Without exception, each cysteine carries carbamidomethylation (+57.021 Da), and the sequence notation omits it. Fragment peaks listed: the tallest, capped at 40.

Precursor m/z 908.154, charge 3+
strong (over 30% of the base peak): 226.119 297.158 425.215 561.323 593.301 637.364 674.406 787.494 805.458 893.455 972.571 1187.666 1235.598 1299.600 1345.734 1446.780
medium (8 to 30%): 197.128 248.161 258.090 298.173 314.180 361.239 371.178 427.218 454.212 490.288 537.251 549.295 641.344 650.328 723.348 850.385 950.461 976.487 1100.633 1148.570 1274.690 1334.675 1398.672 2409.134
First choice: VLPQAQPAPCLTTASSQGQLLAELTK (confidence 99%)
PTMs: only the fixed ones; Chemical formula: C118H200N32O39S; Calculated monoisotopic mass: 2721.4371 Da; Matched intensity: 66%; Backbone bonds with an ion: 13 of 25; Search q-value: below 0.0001; Precursor neutral mass: 2721.440 Da
Peak identities: [(972.57, "y(9)"), (425.22, "int. PQAQ"), (593.30, "int. PQAQPA"), (1187.67, "y(11)"), (1345.73, "y(13)"), (561.32, "y(5)"), (637.36, "b(6)"), (674.41, "y(6)"), (226.12, "int. PQ"), (1446.78, "y(14)"), (787.49, "y(7)"), (297.16, "int. PQA"), (805.46, "b(8)"), (1100.63, "y(10)"), (1274.69, "y(12)"), (490.29, "y(4)"), (248.16, "y(2)"), (258.09, "int. PC"), (371.18, "int. PCL")]

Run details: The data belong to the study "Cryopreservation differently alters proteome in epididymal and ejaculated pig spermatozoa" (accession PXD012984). Organism: Sus scrofa domesticus. Sperm pellets extracted in urea/thiourea/CHAPS buffer, cleaned by 1D SDS-PAGE, in-gel trypsin digestion; nanoLC C18 180 min gradient on TripleTOF 5600, data-dependent acquisition for the spectral library and SWATH for quantification. Conditions of this sample: material: spermatozoa. Digestion of the proteins employed trypsin. The experiment used TripleTOF 5600 as its mass spectrometer.